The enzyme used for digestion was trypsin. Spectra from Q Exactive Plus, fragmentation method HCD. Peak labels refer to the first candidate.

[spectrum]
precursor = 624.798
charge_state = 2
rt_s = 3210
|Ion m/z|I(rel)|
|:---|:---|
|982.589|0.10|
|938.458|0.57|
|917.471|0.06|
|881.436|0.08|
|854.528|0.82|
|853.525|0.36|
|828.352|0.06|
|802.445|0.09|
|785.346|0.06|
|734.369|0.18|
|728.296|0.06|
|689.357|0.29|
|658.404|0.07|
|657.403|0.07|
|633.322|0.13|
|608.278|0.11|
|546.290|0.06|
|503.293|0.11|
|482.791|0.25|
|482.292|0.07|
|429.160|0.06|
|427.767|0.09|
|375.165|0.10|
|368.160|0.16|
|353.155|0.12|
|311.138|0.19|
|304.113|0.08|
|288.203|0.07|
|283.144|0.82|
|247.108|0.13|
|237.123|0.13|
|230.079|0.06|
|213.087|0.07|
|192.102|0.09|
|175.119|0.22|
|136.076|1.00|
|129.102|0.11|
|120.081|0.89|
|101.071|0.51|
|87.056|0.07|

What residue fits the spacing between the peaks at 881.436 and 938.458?
The spacing of 57.022 matches glycine (G), whose residue mass is 57.021.

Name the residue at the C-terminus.
Lysine (K).

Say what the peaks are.
- 546.290: y5+
- 633.322: y6+ +S
- 734.369: y7+ +T
- 881.436: y8+ +F
- 938.458: y9+ +G
- 311.138: b2+ +FY
- 368.160: b3+ +G
- 129.102: y1-H2O+
- 283.144: a2+
- 101.071: imm Q
- 120.081: imm F
- 136.076: imm Y

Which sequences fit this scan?
FYGFTSAQEAK
Certainty: 0.99

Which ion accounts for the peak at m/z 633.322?
The ion y6+ accounts for m/z 633.322: the last 6 residues (SAQEAK), charge 1+.

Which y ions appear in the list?
y5, y6, y7, y8 and y9.